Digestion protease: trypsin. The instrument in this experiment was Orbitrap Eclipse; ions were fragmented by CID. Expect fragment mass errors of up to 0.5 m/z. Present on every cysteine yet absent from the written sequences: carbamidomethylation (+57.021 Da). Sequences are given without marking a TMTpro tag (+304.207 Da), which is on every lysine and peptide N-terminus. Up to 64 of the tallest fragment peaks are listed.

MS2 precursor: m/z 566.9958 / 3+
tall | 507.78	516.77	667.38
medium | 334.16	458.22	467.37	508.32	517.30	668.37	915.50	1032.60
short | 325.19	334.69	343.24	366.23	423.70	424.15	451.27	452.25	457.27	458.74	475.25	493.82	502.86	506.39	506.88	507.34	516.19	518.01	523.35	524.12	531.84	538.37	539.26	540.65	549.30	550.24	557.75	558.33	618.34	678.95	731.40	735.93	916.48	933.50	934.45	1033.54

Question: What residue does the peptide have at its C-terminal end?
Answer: That is arginine (R).

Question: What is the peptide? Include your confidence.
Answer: EALLDSVPLNPAR
Assignment confidence: 99%
Other possibilities: none

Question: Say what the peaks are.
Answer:
| m/z | ion |
|---|---|
| 667.38 | y6 |
| 507.78 | b7-H2O(2+) |
| 516.77 | b7(2+) |
| 668.37 | y6 iso1 |
| 334.16 | y6(2+) |
| 467.37 | b6(2+) |
| 458.22 | b6-H2O(2+) |
| 1032.60 | b7 |
| 915.50 | b6-H2O |
| 933.50 | b6 |
| 457.27 | y4 |
| 1033.54 | b7 iso1 |
| 618.34 | b3 |
| 343.24 | y3 |
| 916.48 | b6-H2O iso1 |
| 678.95 | b10(2+) |
| 731.40 | b4 |
| 934.45 | b6 iso1 |

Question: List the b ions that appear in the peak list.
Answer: b3, b4, b6, b7 and b10.

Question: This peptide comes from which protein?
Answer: 6-phosphogluconolactonase (pgl, A0A291Q556), residues 93 to 105.